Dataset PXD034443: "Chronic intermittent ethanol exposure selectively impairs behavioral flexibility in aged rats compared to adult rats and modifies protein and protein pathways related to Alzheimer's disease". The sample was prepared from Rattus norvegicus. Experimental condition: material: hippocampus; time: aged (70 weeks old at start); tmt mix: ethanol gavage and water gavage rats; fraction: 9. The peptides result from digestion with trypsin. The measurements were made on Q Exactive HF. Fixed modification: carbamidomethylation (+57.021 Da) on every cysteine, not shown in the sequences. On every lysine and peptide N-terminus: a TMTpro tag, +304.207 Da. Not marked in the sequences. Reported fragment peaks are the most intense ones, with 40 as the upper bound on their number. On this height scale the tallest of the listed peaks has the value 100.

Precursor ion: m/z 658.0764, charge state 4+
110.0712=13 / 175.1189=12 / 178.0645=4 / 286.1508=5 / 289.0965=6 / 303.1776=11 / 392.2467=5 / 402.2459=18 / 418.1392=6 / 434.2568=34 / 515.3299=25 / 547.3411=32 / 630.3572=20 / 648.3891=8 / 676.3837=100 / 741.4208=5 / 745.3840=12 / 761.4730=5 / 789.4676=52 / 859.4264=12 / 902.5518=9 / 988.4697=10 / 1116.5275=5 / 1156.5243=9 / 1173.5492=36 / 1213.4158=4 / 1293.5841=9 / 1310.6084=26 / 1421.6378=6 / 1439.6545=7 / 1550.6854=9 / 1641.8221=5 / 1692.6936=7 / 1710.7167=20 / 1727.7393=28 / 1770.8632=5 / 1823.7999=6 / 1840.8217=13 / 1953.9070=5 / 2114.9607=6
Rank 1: EIELLCQEHGQENDDLVQR (99%)
Mods: only the fixed ones
Formula: C103[13C]7H178N30[15N]2O40S
Precursor mass error: -0.4 ppm
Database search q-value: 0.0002
Fragment matches: 110.0712 Imm-H | 175.1189 y1 | 286.1508 y2-NH3 | 289.0965 CQ internal | 303.1776 y2 | 402.2459 y3 | 418.1392 CQE internal | 434.2568 b1 | 515.3299 y4 | 547.3411 b2 | 630.3572 y5 | 648.3891 a3 | 676.3837 b3 | 745.3840 y6 | 761.4730 a4 | 789.4676 b4 | 859.4264 y7 | 902.5518 b5 | 988.4697 y8 | 1116.5275 y9 | 1156.5243 y10-NH3 | 1173.5492 y10 | 1293.5841 y11-NH3 | 1310.6084 y11 | 1421.6378 y12-H2O | 1439.6545 y12 | 1550.6854 y13-NH3 | 1641.8221 b11 | 1710.7167 y14-NH3 | 1727.7393 y14 | 1770.8632 b12 | 1823.7999 y15-NH3 | 1840.8217 y15 | 1953.9070 y16 | 2114.9607 b15